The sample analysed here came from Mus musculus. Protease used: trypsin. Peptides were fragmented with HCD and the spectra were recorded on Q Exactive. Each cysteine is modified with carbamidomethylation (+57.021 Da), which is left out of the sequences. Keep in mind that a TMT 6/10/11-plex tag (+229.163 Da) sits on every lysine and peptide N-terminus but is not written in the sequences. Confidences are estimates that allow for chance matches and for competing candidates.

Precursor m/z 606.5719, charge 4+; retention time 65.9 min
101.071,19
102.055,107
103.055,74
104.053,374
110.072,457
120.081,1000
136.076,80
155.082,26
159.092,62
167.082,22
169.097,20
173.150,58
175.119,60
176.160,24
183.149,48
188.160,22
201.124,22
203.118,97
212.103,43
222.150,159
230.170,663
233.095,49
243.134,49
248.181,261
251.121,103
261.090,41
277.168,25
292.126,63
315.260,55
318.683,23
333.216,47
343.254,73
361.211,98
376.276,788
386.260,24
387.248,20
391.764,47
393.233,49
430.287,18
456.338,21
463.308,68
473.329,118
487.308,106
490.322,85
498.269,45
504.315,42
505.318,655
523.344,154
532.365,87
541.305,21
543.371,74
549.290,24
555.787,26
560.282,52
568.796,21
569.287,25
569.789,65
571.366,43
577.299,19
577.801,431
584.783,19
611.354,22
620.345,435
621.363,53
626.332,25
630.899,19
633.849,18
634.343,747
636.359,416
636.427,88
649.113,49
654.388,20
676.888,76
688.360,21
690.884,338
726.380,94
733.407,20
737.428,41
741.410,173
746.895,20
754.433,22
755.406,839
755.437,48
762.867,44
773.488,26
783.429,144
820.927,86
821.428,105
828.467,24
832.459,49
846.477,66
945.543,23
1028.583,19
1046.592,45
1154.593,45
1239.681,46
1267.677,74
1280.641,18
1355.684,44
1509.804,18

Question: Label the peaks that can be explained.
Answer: y1 +K at 376.276; y2 +E at 505.318; y3 +M at 636.359; y3^2 at 318.683; y4 +F at 783.429; y15^3 at 688.360; b1 +M at 361.211; b2 +H at 498.269; b3 +I at 611.354; b4 +D at 726.380; b7^2 +RNT at 549.290; b8 +G at 1154.593; b8^2 at 577.801; b9 +I at 1267.677; b9^2 at 634.343; b10^2 +I at 690.884; b11 +E at 1509.804; b11^2 at 755.406; b12^2 +M at 820.927; y2-18 at 487.308; y8-18^2 at 626.332; b8-18^2 at 568.796; b8-17^2 at 569.287; b11-17^2 at 746.895; a1 at 333.216; a9 at 1239.681; EM-28 internal at 233.095; IE internal at 243.134; EM internal at 261.090; immonium E at 102.055; immonium M at 104.053; immonium H at 110.072; immonium F at 120.081; intact tag at 230.170; b12^2 M+1 at 821.428

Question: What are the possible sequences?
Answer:
#1 MHIDRNTGIIEMFMEK (confidence 0.99)

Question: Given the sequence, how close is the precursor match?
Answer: Error +0.3 ppm vs. calculated m/z 606.5717.

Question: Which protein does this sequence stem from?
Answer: Myomesin-1 (Myom1, Q62234), residues 1274 to 1289.